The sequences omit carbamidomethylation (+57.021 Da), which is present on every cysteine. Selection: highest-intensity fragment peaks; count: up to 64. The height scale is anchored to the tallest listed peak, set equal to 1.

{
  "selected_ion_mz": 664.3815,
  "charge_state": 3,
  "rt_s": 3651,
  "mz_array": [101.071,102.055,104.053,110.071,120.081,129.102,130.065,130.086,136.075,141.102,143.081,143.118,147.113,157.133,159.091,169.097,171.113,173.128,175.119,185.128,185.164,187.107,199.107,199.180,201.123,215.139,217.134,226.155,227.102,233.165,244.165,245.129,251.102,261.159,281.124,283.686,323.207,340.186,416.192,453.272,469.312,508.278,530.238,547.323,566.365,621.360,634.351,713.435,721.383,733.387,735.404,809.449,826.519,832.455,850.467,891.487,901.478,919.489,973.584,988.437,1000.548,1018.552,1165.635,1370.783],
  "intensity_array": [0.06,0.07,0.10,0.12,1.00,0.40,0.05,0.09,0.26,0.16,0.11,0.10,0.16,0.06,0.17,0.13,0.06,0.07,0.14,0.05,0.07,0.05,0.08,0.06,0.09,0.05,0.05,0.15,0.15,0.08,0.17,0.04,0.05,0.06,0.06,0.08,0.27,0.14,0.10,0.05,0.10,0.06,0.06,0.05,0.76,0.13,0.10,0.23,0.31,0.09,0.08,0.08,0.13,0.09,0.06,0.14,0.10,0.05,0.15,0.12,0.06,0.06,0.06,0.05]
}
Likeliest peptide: PAPELLGGPSVFLFPPKPK (confidence 0.99)
Mods: none | Observed mass: 1990.123 Da | Specificity: one end was not made by the enzyme | Stretches of unproven order: P1-A2, P3-L5, P16-K17
Matched peaks: [(102.06, "Imm-E"), (120.08, "Imm-F"), (129.10, "y1-H2O"), (130.09, "y1-NH3"), (141.10, "a2"), (143.12, "int(LG-CO)"), (147.11, "y1"), (169.10, "b2"), (171.11, "int(LG)"), (187.11, "int(SV)"), (199.11, "int(PE-CO)"), (217.13, "int(FP-CO)"), (226.16, "y2-H2O"), (227.10, "int(PE)"), (233.17, "int(FL-CO)"), (244.17, "y2"), (245.13, "int(FP)"), (261.16, "int(FL)"), (283.69, "y5++"), (323.21, "int(PPK)"), (340.19, "int(PEL)"), (453.27, "int(PELL)"), (469.31, "y4"), (508.28, "b5"), (566.37, "y5"), (621.36, "b6"), (713.44, "y6"), (735.40, "b8"), (826.52, "y7"), (832.46, "b9"), (891.49, "a10"), (901.48, "b10-H2O"), (919.49, "b10"), (973.58, "y8"), (1000.55, "b11-H2O"), (1018.55, "b11"), (1165.64, "b12"), (1370.78, "y13")]

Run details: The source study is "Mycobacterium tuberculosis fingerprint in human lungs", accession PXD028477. Species in the dataset: Homo sapiens and Mycobacterium tuberculosis H37Rv. Sample conditions: material: exhaled breath condensate; extract: total protein, trypsin digest. The peptides come from proteins digested with trypsin. MS/MS acquired on Q Exactive HF-X.